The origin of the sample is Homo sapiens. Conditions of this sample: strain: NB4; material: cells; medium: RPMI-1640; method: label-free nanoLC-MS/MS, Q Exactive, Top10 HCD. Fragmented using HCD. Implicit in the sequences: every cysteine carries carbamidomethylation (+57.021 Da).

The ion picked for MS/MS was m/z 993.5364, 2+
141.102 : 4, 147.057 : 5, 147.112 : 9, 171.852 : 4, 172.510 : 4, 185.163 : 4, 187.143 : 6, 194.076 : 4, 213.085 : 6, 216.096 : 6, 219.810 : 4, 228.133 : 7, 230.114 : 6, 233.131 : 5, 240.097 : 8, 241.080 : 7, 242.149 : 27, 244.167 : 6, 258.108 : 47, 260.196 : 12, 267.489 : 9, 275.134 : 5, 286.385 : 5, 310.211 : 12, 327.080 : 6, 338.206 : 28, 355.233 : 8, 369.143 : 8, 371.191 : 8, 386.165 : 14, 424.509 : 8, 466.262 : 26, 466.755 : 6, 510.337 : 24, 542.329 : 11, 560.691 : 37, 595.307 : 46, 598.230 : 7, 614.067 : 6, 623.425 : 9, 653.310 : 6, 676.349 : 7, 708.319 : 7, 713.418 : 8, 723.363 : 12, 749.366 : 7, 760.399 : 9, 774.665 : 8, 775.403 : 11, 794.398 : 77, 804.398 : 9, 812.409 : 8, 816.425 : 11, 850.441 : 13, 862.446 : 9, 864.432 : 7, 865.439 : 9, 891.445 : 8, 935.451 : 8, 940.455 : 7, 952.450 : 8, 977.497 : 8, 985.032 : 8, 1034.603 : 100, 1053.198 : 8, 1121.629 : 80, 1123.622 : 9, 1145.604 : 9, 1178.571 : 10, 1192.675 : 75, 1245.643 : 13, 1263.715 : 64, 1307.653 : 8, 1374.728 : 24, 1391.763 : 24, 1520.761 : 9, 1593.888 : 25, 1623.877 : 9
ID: [Gln->pyro-Glu]-QLIQEQAASPNAEIHILK
How sure: 0.99
Could also be: none in contention
Mods: cyclisation to pyroglutamate on the N-terminus; Theoretical neutral mass: 1985.0582 Da; Precursor error: +0.0 ppm; Bond coverage: 11 of 17; Taxon: Homo sapiens
Assigned peaks:
mz,ion
147.112,y_1
230.114,int(AAS)
240.097,int(QE-18)
242.149,int(IQ)
258.108,int(QE)
260.196,y_2
310.211,a_3
338.206,b_3
355.233,int(LIQ)
371.191,int(IQE)
386.165,int(QEQ)
466.262,b_4
510.337,y_4
595.307,b_5
623.425,y_5
723.363,b_6
794.398,b_7
816.425,y_15-17(2+)
865.439,b_8
935.451,b_9-17
985.032,precursor-17(2+)
1034.603,y_9
1121.629,y_10
1192.675,y_11
1263.715,y_12
1374.728,y_13-17
1391.763,y_13